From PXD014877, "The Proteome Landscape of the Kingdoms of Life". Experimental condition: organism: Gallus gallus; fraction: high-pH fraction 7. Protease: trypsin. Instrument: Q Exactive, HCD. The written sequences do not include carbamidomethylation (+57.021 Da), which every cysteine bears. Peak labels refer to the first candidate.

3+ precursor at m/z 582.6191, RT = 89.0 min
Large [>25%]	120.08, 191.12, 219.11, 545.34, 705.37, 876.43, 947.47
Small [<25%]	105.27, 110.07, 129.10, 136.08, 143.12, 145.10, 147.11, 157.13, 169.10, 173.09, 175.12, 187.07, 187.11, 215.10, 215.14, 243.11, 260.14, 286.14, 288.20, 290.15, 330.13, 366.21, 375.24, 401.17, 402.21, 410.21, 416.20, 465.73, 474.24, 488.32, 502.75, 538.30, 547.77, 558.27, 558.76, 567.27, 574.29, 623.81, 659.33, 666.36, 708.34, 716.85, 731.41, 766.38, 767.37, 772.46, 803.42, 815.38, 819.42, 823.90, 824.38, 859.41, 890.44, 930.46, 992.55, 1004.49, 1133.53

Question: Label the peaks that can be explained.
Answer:
y1 175.12
y4 538.30
y6 666.36
y7 803.42
y7^2 402.21
y8 890.44
y9 1004.49
y9^2 502.75
y10 1133.53
y10^2 567.27
y11^2 623.81
y12^2 659.33
y13^2 716.85
y14^2 766.38
y15^2 823.90
b2 215.10
y10-H2O^2 558.27
y10-NH3^2 558.76
y13-NH3^2 708.34
y15-NH3^2 815.38
a2 187.11
internal VDA 286.14
internal DVD 330.13
internal DVDA 401.17
immonium H 110.07
immonium Y 136.08

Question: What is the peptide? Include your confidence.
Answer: VDVDALENSHGATYVR
Match confidence: confident, 98%

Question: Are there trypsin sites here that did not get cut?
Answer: No.

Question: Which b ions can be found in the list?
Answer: b2.